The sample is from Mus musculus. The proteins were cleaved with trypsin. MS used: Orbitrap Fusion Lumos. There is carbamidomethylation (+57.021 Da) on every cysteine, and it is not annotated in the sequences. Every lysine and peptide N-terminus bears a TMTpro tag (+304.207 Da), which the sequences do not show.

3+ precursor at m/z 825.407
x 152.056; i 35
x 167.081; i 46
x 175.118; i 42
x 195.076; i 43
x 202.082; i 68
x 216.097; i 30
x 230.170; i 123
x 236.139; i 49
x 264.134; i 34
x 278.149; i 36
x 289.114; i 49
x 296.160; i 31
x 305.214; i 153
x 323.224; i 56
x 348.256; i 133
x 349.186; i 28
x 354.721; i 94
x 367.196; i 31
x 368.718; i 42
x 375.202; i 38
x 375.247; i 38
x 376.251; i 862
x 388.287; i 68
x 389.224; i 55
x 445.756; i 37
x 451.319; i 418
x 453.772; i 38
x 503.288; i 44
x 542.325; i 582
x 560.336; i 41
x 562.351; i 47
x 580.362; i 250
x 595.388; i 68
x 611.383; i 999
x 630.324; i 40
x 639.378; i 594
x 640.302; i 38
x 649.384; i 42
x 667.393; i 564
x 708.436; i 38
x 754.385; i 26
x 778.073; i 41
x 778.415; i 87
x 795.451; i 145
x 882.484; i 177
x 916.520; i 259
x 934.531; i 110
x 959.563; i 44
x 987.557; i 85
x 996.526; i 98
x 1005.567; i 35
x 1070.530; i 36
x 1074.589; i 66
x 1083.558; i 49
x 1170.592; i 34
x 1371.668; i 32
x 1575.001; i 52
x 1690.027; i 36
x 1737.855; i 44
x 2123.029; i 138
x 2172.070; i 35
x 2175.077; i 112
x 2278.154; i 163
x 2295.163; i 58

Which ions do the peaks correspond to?
- int SN, 202.082
- int SQ, 216.097
- int PPT-H2O, 278.149
- int SNS, 289.114
- int PPT, 296.160
- tag ion, 305.214
- a1, 348.256
- int PPTA, 367.196
- b1, 376.251
- y4-H2O 2+, 389.224
- y1, 451.319
- b3-H3PO4, 542.325
- y2-H2O, 562.351
- y2, 580.362
- b4-H3PO4, 639.378
- b3, 640.302
- y3-H2O, 649.384
- y3, 667.393
- y4, 795.451
- y5, 882.484
- b7-H3PO4, 934.531
- y6, 996.526
- b8-H3PO4, 1005.567
- y7, 1083.558
- y8, 1170.592
- y10, 1371.668
- y14, 1737.855

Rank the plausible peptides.
APS[+79.9663]PPPTASNSSNSQSEK, near certain

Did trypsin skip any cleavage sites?
None present.

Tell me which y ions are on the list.
y1, y2, y3, y4, y5, y6, y7, y8, y10 and y14.

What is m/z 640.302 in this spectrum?
The annotation at m/z 640.302 is b3, which stands for the first 3 residues (APS), charge 1+.